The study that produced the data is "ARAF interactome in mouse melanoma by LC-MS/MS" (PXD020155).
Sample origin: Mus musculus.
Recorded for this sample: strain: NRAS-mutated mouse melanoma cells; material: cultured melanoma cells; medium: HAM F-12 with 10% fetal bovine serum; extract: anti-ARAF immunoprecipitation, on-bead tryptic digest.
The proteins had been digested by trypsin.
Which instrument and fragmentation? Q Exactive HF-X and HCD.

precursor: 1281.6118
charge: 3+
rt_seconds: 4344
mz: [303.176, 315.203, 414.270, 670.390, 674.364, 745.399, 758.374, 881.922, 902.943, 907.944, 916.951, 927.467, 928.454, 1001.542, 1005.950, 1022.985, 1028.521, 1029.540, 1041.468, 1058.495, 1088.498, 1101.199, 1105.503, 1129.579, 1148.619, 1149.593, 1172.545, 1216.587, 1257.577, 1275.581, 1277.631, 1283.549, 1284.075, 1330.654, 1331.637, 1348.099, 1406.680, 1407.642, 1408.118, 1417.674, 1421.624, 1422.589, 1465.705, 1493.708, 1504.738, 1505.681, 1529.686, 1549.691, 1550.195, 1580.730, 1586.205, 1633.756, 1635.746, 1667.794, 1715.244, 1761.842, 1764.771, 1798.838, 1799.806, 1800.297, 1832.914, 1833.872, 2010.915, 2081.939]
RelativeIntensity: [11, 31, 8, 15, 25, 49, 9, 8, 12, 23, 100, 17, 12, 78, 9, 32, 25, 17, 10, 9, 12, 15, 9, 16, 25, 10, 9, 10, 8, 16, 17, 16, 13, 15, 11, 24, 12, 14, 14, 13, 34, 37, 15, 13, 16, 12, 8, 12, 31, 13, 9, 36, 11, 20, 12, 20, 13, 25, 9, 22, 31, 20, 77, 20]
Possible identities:
* GFVVRDAPWTSNSSEKAPDMSSSEEFPSFGAQVAPK	fairly high
Modified residues: none
Elemental formula: C169H252N44O57S
Theoretical neutral mass: 3841.7894 Da
Precursor error: +6.3 ppm
Share of listed intensity explained: 75%
Bonds covered: 23 of 35
Organism: Mus musculus
Order taken from the database: G1-D6, P8-W9, P18-D19, P27-F29, G30-Q32, P35-K36
Fragment annotation: y3 = 315.203; y4 = 414.270; y7 = 670.390; y10 = 1001.542; y11 = 1148.619; y12 = 1277.631; y13 = 1406.680; y14 = 1493.708; y15 = 1580.730; y16 = 1667.794; y17 = 1798.838; y19 = 2010.915; y19^2+ = 1005.950; y20 = 2081.939; y20^2+ = 1041.468; y27^2+ = 1408.118; y29^2+ = 1549.691; b6 = 674.364; b7 = 745.399; b9 = 1028.521; b10 = 1129.579; b11 = 1216.587; b12 = 1330.654; b13 = 1417.674; b14 = 1504.738; b15 = 1633.756; b16 = 1761.842; b17 = 1832.914; b17^2+ = 916.951; b19^2+ = 1022.985; b20^2+ = 1088.498; b25^2+ = 1348.099; b26^2+ = 1421.624; b32^2+ = 1715.244; b33^2+ = 1764.771; b34^2+ = 1800.297; b17-H2O^2+ = 907.944; precursor-H2O^3+ = 1275.581; y29^2+ iso1 = 1550.195